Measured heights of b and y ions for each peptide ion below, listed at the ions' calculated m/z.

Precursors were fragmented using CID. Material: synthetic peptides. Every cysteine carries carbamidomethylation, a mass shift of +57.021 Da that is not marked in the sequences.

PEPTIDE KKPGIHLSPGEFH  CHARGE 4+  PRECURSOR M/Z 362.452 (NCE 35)
    mz:293.63 int:100 [y5^2+]
    mz:431.24 int:70 [b12^3+]
    mz:431.27 int:70 [b8^2+]
    mz:354.25 int:67 [b3]
    mz:287.85 int:56 [b8^3+]
    mz:586.26 int:28 [y5]
    mz:432.19 int:15 [y3]
    mz:489.21 int:12 [y4]
    mz:303.15 int:8 [y2]
    mz:331.21 int:7 [b6^2+]
    mz:387.75 int:7 [b7^2+]
    mz:508.31 int:6 [b10^2+]
    mz:339.21 int:6 [b10^3+]
    mz:320.20 int:5 [b9^3+]
    mz:156.08 int:5 [y1]
    mz:337.15 int:5 [y6^2+]
    mz:382.22 int:4 [b11^3+]
    mz:479.80 int:2 [b9^2+]
    mz:346.18 int:2 [y9^3+]
    mz:129.10 int:2 [b2^2+]
    mz:308.48 int:1 [y8^3+]
    mz:397.54 int:1 [y11^3+]
    mz:572.83 int:1 [b11^2+]
    mz:393.69 int:1 [y7^2+]
    mz:216.60 int:1 [y3^2+]
    mz:258.84 int:1 [b7^3+]
    mz:257.20 int:1 [b2]
    mz:411.27 int:1 [b4]
    mz:221.14 int:1 [b6^3+]
    mz:673.29 int:1 [y6]
    mz:462.22 int:1 [y8^2+]
    mz:262.68 int:1 [b5^2+]
    mz:524.36 int:1 [b5]
    mz:646.36 int:1 [b12^2+]
    mz:245.11 int:1 [y4^2+]
    mz:206.14 int:1 [b4^2+]
    mz:547.27 int:1 [y10^2+]
    mz:661.41 int:1 [b6]
    mz:365.19 int:1 [y10^3+]
    mz:152.08 int:1 [y2^2+]
    mz:175.46 int:1 [b5^3+]
    mz:137.76 int:1 [b4^3+]
    mz:177.63 int:1 [b3^2+]

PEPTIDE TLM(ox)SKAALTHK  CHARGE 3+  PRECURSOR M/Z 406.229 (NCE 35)
    mz:501.77 int:100 [y9^2+]
    mz:385.22 int:22 [y3]
    mz:215.14 int:17 [b2]
    mz:428.26 int:13 [y8^2+]
    mz:558.32 int:10 [y10^2+]
    mz:498.30 int:8 [y4]
    mz:535.79 int:6 [b10^2+]
    mz:360.19 int:6 [b7^2+]
    mz:285.17 int:5 [y5^2+]
    mz:569.34 int:5 [y5]
    mz:320.69 int:5 [y6^2+]
    mz:640.38 int:3 [y6]
    mz:362.17 int:3 [b3]
    mz:324.67 int:3 [b6^2+]
    mz:147.11 int:3 [y1]
    mz:648.34 int:3 [b6]
    mz:719.38 int:3 [b7]
    mz:577.30 int:2 [b5]
    mz:249.66 int:2 [y4^2+]
    mz:416.73 int:2 [b8^2+]
    mz:284.17 int:1 [y2]
    mz:289.15 int:1 [b5^2+]
    mz:449.21 int:1 [b4]
    mz:467.26 int:1 [b9^2+]
    mz:193.11 int:1 [y3^2+]
    mz:933.51 int:1 [b9]
    mz:832.46 int:1 [b8]
    mz:768.47 int:1 [y7]
    mz:855.50 int:1 [y8]

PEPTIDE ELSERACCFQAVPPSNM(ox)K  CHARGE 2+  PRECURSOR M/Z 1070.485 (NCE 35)
    mz:1451.64 int:100 [b12]
    mz:689.33 int:44 [y6]
    mz:1006.41 int:24 [b8]
    mz:1281.54 int:4 [b10]
    mz:1352.57 int:3 [b11]
    mz:997.43 int:2 [b17^2+]
    mz:615.31 int:2 [b5]
    mz:788.40 int:2 [y7]
    mz:841.38 int:1 [y14^2+]
    mz:949.42 int:1 [y16^2+]
    mz:923.91 int:1 [b16^2+]
    mz:859.43 int:1 [y8]
    mz:846.38 int:1 [b7]
    mz:1548.69 int:1 [b13]
    mz:987.49 int:1 [y9]
    mz:592.28 int:1 [y5]
    mz:641.27 int:1 [b10^2+]
    mz:1454.62 int:1 [y12]
    mz:1153.48 int:1 [b9]
    mz:1294.59 int:1 [y11]
    mz:726.32 int:1 [b12^2+]
    mz:459.21 int:1 [b4]
    mz:408.19 int:1 [y3]
    mz:330.17 int:1 [b3]
    mz:495.22 int:1 [y4]
    mz:1846.82 int:1 [b16]
    mz:686.35 int:1 [b6]
    mz:1993.86 int:1 [b17]
    mz:866.89 int:1 [b15^2+]
    mz:1134.56 int:1 [y10]
    mz:1897.84 int:1 [y16]
    mz:1645.75 int:1 [b14]
    mz:727.81 int:1 [y12^2+]

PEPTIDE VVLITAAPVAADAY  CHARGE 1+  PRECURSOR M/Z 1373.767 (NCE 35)
    mz:706.34 int:100 [y7]
    mz:1192.69 int:82 [b13]
    mz:1121.66 int:35 [b12]
    mz:777.38 int:32 [y8]
    mz:1006.63 int:29 [b11]
    mz:668.43 int:26 [b7]
    mz:949.46 int:22 [y10]
    mz:935.59 int:17 [b10]
    mz:864.56 int:15 [b9]
    mz:1175.63 int:14 [y12]
    mz:1062.55 int:9 [y11]
    mz:848.41 int:8 [y9]
    mz:597.40 int:5 [b6]
    mz:765.49 int:4 [b8]
    mz:510.22 int:3 [y5]
    mz:526.36 int:1 [b5]
    mz:425.31 int:1 [b4]
    mz:609.29 int:1 [y6]
    mz:439.18 int:1 [y4]
    mz:1274.70 int:1 [y13]

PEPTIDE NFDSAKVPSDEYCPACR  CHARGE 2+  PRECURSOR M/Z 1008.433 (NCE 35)
    mz:1254.49 int:100 [y10]
    mz:762.38 int:33 [b7]
    mz:1353.56 int:18 [y11]
    mz:1353.60 int:18 [b12]
    mz:955.38 int:14 [y7]
    mz:820.36 int:8 [y14^2+]
    mz:663.27 int:6 [y5]
    mz:663.31 int:6 [b6]
    mz:1061.49 int:6 [b10]
    mz:503.24 int:5 [y4]
    mz:1481.65 int:4 [y12]
    mz:535.21 int:4 [b5]
    mz:826.33 int:3 [y6]
    mz:741.33 int:2 [y12^2+]
    mz:877.88 int:2 [y15^2+]
    mz:1513.63 int:2 [b13]
    mz:1157.44 int:2 [y9]
    mz:776.85 int:1 [y13^2+]
    mz:377.15 int:1 [b3]
    mz:464.18 int:1 [b4]
    mz:1070.40 int:1 [y8]
    mz:1552.69 int:1 [y13]
    mz:951.41 int:1 [y16^2+]
    mz:1190.53 int:1 [b11]
    mz:946.46 int:1 [b9]
    mz:677.28 int:1 [y11^2+]
    mz:677.30 int:1 [b12^2+]
    mz:921.38 int:1 [b16^2+]
    mz:1841.75 int:1 [b16]
    mz:859.43 int:1 [b8]
    mz:841.36 int:1 [b15^2+]
    mz:1754.75 int:1 [y15]
    mz:595.77 int:1 [b11^2+]
    mz:335.15 int:1 [y2]
    mz:757.32 int:1 [b13^2+]
    mz:1639.72 int:1 [y14]
    mz:579.22 int:1 [y9^2+]
    mz:430.22 int:1 [b8^2+]
    mz:531.25 int:1 [b10^2+]
    mz:406.19 int:1 [y3]

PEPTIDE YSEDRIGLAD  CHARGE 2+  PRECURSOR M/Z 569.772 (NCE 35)
    mz:503.25 int:100 [b9^2+]
    mz:934.46 int:61 [b8]
    mz:888.44 int:44 [y8]
    mz:764.36 int:35 [b6]
    mz:205.08 int:27 [y2]
    mz:759.40 int:19 [y7]
    mz:488.24 int:18 [y9^2+]
    mz:488.27 int:18 [y5]
    mz:651.27 int:17 [b5]
    mz:251.10 int:16 [b2]
    mz:495.17 int:15 [b4]
    mz:975.47 int:13 [y9]
    mz:821.38 int:12 [b7]
    mz:467.74 int:12 [b8^2+]
    mz:375.19 int:10 [y4]
    mz:644.37 int:9 [y6]
    mz:1005.50 int:6 [b9]
    mz:318.17 int:5 [y3]
    mz:444.72 int:4 [y8^2+]
    mz:380.15 int:2 [b3]
    mz:380.20 int:2 [y7^2+]
    mz:411.19 int:1 [b7^2+]
    mz:382.68 int:1 [b6^2+]
    mz:326.14 int:1 [b5^2+]

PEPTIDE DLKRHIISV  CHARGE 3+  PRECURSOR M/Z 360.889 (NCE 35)
    mz:482.29 int:100 [b8^2+]
    mz:438.77 int:83 [b7^2+]
    mz:205.12 int:17 [y2]
    mz:325.69 int:13 [b5^2+]
    mz:118.09 int:13 [y1]
    mz:382.23 int:8 [b6^2+]
    mz:318.20 int:4 [y3]
    mz:426.77 int:4 [y7^2+]
    mz:229.12 int:2 [b2]
    mz:650.37 int:1 [b5]
    mz:284.68 int:1 [y5^2+]
    mz:568.35 int:1 [y5]
    mz:179.11 int:1 [b3^2+]
    mz:763.46 int:1 [b6]
    mz:513.31 int:1 [b4]

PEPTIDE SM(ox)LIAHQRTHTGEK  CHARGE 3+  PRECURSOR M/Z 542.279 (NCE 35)
    mz:695.88 int:100 [y12^2+]
    mz:639.34 int:42 [y11^2+]
    mz:582.80 int:32 [y10^2+]
    mz:527.78 int:25 [b9^2+]
    mz:739.86 int:14 [b13^2+]
    mz:235.07 int:10 [b2]
    mz:348.16 int:9 [b3]
    mz:478.75 int:6 [y8^2+]
    mz:669.34 int:4 [b6]
    mz:596.31 int:4 [b10^2+]
    mz:461.24 int:4 [b4]
    mz:675.34 int:4 [b12^2+]
    mz:769.40 int:3 [y13^2+]
    mz:434.22 int:3 [y4]
    mz:414.72 int:3 [y7^2+]
    mz:477.25 int:2 [b8^2+]
    mz:547.28 int:2 [y9^2+]
    mz:797.40 int:1 [b7]
    mz:399.20 int:1 [b7^2+]
    mz:672.33 int:1 [y6]
    mz:333.18 int:1 [y3]
    mz:286.15 int:1 [y5^2+]
    mz:571.28 int:1 [y5]
    mz:276.16 int:1 [y2]
    mz:956.49 int:1 [y8]
    mz:828.43 int:1 [y7]
    mz:1191.61 int:1 [b10]
    mz:1093.55 int:1 [y9]
    mz:1054.55 int:1 [b9]
    mz:167.09 int:1 [y3^2+]
    mz:953.50 int:1 [b8]
    mz:1164.59 int:1 [y10]

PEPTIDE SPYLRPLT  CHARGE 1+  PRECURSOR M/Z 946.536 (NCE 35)
    mz:617.34 int:100 [b5]
    mz:827.48 int:44 [b7]
    mz:348.16 int:19 [b3]
    mz:762.45 int:19 [y6]
    mz:461.24 int:16 [b4]
    mz:599.39 int:12 [y5]
    mz:330.20 int:9 [y3]
    mz:859.50 int:4 [y7]
    mz:486.30 int:4 [y4]
    mz:714.39 int:3 [b6]

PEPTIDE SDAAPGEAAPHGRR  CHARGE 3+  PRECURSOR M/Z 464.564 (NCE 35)
    mz:524.28 int:100 [y10^2+]
    mz:595.31 int:59 [y12^2+]
    mz:559.79 int:19 [y11^2+]
    mz:345.14 int:17 [b4]
    mz:274.10 int:11 [b3]
    mz:525.30 int:11 [y4]
    mz:203.07 int:9 [b2]
    mz:447.24 int:4 [y8^2+]
    mz:175.12 int:2 [y1]
    mz:652.83 int:2 [y13^2+]
    mz:442.19 int:2 [b5]
    mz:347.20 int:1 [y6^2+]
    mz:499.21 int:1 [b6]
    mz:628.26 int:1 [b7]
    mz:764.43 int:1 [y7]
    mz:622.35 int:1 [y5]
    mz:609.29 int:1 [b13^2+]
    mz:502.73 int:1 [b11^2+]
    mz:893.47 int:1 [y8]
    mz:770.33 int:1 [b9]
    mz:263.15 int:1 [y4^2+]
    mz:699.29 int:1 [b8]

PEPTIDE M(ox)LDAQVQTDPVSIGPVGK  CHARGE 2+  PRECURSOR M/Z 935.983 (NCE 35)
    mz:853.51 int:100 [y9]
    mz:1197.65 int:87 [y12]
    mz:657.39 int:71 [y7]
    mz:457.28 int:69 [y5]
    mz:1069.59 int:59 [y11]
    mz:1296.72 int:47 [y13]
    mz:968.54 int:45 [y10]
    mz:1018.45 int:43 [b9]
    mz:674.32 int:43 [b6]
    mz:1414.69 int:32 [b13]
    mz:1214.57 int:27 [b11]
    mz:903.42 int:24 [b8]
    mz:575.25 int:20 [b5]
    mz:802.38 int:19 [b7]
    mz:570.36 int:15 [y6]
    mz:1424.77 int:13 [y14]
    mz:400.26 int:11 [y4]
    mz:447.19 int:11 [b4]
    mz:1495.81 int:9 [y15]
    mz:376.15 int:9 [b3]
    mz:1667.83 int:7 [b16]
    mz:1301.60 int:7 [b12]
    mz:1471.71 int:6 [b14]
    mz:1610.84 int:4 [y16]
    mz:748.41 int:2 [y15^2+]
    mz:756.46 int:2 [y8]
    mz:1724.85 int:2 [b17]
    mz:712.89 int:1 [y14^2+]
    mz:805.92 int:1 [y16^2+]
    mz:427.26 int:1 [y9^2+]
    mz:303.20 int:1 [y3]
    mz:1115.50 int:1 [b10]
    mz:599.33 int:1 [y12^2+]
    mz:261.13 int:1 [b2]
    mz:1568.76 int:1 [b15]
    mz:1723.92 int:1 [y17]